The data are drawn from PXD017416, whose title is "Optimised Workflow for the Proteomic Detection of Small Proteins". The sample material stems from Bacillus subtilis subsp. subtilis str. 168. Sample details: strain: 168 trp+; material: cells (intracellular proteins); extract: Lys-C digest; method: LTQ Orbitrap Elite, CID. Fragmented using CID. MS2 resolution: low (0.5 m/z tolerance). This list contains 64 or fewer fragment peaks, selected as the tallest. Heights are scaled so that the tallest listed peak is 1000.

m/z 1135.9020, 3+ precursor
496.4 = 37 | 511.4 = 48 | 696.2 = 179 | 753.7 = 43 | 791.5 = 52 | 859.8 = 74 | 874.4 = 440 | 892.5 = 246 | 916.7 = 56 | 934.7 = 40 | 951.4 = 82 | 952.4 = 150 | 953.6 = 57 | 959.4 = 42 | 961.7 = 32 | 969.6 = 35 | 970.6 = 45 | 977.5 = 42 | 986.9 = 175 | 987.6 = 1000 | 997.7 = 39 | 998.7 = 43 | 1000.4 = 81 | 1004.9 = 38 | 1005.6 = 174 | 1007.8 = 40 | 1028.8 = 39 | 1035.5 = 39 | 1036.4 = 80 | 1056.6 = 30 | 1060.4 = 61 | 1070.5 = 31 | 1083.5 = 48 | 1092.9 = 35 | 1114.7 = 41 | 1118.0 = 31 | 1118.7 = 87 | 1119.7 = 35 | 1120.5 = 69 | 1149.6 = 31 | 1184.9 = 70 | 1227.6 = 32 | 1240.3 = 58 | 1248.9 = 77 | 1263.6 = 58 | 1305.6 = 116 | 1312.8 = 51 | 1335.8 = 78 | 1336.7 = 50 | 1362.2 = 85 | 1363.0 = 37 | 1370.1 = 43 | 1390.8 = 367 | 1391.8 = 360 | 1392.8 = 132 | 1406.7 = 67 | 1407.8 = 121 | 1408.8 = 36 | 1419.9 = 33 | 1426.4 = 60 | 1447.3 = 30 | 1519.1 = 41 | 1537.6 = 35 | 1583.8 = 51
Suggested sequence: TAAFEVC[Carbamidomethyl]EQLGEAPDVLAIPVGNAGNITAYWK picked at isotope +1
Estimated probability: 75%
Fragment assignments: {"496.4": "y3", "952.4": "y8", "1390.8": "y13", "696.2": "y13 2+", "1000.4": "y19 2+", "1036.4": "b9", "1149.6": "b10", "1335.8": "b12", "1406.7": "b13", "1056.6": "b20 2+", "1312.8": "b26 2+", "1419.9": "b28 2+", "1005.6": "y9-H2O", "1305.6": "y25-NH3 2+", "951.4": "b18 2+ or y18 2+", "953.6": "y8 isotope", "1336.7": "b12 isotope", "1391.8": "y13 isotope"}